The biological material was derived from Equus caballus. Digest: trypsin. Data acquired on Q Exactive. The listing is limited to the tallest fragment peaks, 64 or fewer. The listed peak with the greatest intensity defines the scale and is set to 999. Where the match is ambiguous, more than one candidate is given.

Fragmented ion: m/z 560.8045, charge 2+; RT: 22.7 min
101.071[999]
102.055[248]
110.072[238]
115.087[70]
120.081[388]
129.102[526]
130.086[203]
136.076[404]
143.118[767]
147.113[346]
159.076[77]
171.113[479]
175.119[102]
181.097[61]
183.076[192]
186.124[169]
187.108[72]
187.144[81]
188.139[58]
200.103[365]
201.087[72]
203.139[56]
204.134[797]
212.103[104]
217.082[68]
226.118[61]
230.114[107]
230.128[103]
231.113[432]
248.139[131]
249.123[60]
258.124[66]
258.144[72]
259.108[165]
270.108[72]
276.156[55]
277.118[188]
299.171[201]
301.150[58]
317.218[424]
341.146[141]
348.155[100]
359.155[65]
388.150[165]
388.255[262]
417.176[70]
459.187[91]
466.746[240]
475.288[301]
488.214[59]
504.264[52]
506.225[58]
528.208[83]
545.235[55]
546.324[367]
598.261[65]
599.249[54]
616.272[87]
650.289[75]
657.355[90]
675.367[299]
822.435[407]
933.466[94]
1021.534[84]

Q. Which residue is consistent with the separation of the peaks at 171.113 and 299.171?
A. The match is glutamine (Q): gap 128.058, residue mass 128.059.

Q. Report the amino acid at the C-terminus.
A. K, that is, lysine.

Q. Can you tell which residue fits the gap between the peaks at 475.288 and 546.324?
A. The residue matching the gap of 71.036 is alanine (A), residue mass 71.037.

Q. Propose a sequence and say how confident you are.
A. VAQFEASALGK
Probability correct: 0.99

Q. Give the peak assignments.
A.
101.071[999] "immonium Q"
102.055[248] "immonium E"
110.072[238] "n/a"
115.087[70] "n/a"
120.081[388] "immonium F"
129.102[526] "y1-H2O"
130.086[203] "y1-NH3"
136.076[404] "n/a"
143.118[767] "a2"
147.113[346] "y1"
159.076[77] "internal AS"
171.113[479] "b2"
175.119[102] "n/a"
181.097[61] "n/a"
183.076[192] "internal EA-H2O"
186.124[169] "y2-H2O"
187.108[72] "y2-NH3"
187.144[81] "n/a"
188.139[58] "n/a"
200.103[365] "internal AQ"
201.087[72] "internal EA"
203.139[56] "n/a"
204.134[797] "y2"
212.103[104] "internal ASA-H2O"
217.082[68] "n/a"
226.118[61] "n/a"
230.114[107] "internal ASA"
230.128[103] "n/a"
231.113[432] "n/a"
248.139[131] "n/a"
249.123[60] "internal FE-CO"
258.124[66] "n/a"
258.144[72] "n/a"
259.108[165] "internal FE-H2O"
270.108[72] "n/a"
276.156[55] "n/a"
277.118[188] "internal FE"
299.171[201] "b3"
301.150[58] "n/a"
317.218[424] "y3"
341.146[141] "n/a"
348.155[100] "internal FEA"
359.155[65] "internal EASA"
388.150[165] "n/a"
388.255[262] "y4"
417.176[70] "n/a"
459.187[91] "n/a"
466.746[240] "y9-H2O++"
475.288[301] "y5"
488.214[59] "n/a"
504.264[52] "n/a"
506.225[58] "n/a"
528.208[83] "n/a"
545.235[55] "n/a"
546.324[367] "y6"
598.261[65] "n/a"
599.249[54] "n/a"
616.272[87] "n/a"
650.289[75] "n/a"
657.355[90] "y7-H2O"
675.367[299] "y7"
822.435[407] "y8"
933.466[94] "y9-NH3"
1021.534[84] "y10"

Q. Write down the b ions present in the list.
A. b2 and b3.

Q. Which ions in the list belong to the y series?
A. y1, y2, y3, y4, y5, y6, y7, y8 and y10.

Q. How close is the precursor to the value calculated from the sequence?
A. Since the calculated m/z is 560.8035, the error works out to +1.8 ppm.